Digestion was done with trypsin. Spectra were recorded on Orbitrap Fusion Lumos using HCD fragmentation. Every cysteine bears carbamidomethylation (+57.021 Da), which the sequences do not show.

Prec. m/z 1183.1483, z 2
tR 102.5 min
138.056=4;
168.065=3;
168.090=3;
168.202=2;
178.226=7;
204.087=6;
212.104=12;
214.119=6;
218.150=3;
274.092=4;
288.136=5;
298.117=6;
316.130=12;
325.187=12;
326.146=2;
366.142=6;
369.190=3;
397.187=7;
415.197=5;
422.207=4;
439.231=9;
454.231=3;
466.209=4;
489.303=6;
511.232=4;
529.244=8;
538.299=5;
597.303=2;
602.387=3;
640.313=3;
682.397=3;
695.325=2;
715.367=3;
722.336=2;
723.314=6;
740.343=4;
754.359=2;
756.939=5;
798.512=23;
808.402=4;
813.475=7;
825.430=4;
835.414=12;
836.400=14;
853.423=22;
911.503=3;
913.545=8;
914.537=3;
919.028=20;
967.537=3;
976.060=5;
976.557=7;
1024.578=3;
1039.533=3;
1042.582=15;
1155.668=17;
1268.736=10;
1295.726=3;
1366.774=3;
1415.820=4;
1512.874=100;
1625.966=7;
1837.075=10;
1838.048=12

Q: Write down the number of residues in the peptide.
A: It contains 21 residues.

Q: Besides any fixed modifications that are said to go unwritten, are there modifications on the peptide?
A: Modifications to report: none.

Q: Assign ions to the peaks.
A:
int. NP: 212.104
int. VN: 214.119
y2: 218.150
a2: 288.136
b2-H2O: 298.117
b2: 316.130
int. PNL: 325.187
int. NPN: 326.146
b3-H2O: 397.187
b3: 415.197
int. NPNL: 439.231
y5: 489.303
b4-H2O: 511.232
b4: 529.244
y6: 602.387
int. PNLPFL: 682.397
int. PFLLED: 715.367
b6-H2O: 722.336
b6-NH3: 723.314
b6: 740.343
y14^2: 756.939
y8: 798.512
y15^2: 813.475
a7: 825.430
b7-H2O: 835.414
b7-NH3: 836.400
b7: 853.423
y9: 913.545
y17^2: 919.028
y18-NH3^2: 967.537
y18^2: 976.060
y18^2 iso1: 976.557
y10-H2O: 1024.578
y10: 1042.582
y11: 1155.668
y12: 1268.736
y13: 1415.820
y14: 1512.874
y15: 1625.966
y17: 1837.075

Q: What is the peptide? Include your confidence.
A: EWVNPNLPFLLEDPVLSAIAK (prob. 0.99)

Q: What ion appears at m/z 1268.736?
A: m/z 1268.736 = y12; the last 12 residues (LLEDPVLSAIAK), charge 1+.

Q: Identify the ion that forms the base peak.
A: At m/z 1512.874 the ion is y14, which denotes the last 14 residues (PFLLEDPVLSAIAK), charge 1+.

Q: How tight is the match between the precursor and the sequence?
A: Compared with the calculated m/z (1183.1437), the error amounts to +3.9 ppm.